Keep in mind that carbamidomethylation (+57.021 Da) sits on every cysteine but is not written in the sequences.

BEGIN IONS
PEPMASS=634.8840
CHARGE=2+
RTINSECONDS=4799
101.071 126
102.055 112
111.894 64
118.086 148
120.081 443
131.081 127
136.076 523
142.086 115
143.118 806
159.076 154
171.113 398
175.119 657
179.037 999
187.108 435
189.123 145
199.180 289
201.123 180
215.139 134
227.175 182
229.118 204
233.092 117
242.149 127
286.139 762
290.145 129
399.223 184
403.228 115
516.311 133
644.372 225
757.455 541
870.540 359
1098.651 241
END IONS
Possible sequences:
1. GIDLLLQILDR	0.99
PTMs: none
Elemental formula: C57H101N15O17
Mass error: +2.7 ppm
Intensity explained: 62%
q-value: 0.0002
Precursor neutral mass: 1267.753 Da
Assignments: 143.118 a2, 286.139 b3, 175.119 y1, 757.455 y6, 171.113 b2, 870.540 y7, 199.180 internal-LL-CO, 1098.651 y9, 644.372 y5, 229.118 internal-ID, 399.223 b4, 227.175 internal-LL, 201.123 internal-ID-CO, 516.311 y4, 290.145 y2, 242.149 internal-LQ, 101.071 immonium Q, 403.228 y3

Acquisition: Organism: Synechococcus elongatus PCC 7942 = FACHB-805. Isolated thylakoid membranes digested in-solution with trypsin (Rapigest, ammonium bicarbonate), C18 StageTip desalting; nanoLC-MS/MS on a Q Exactive in data-dependent top-10 mode; label-free quantification in Progenesis QI. Recorded for this sample: strain: PCC 7942; material: isolated thylakoid membranes; genotype: wild type; medium: BG11; treatment: growth light (40 µmol photons m-2 s-1); time: 14 days. The digestion used trypsin. Acquisition was done on Q Exactive.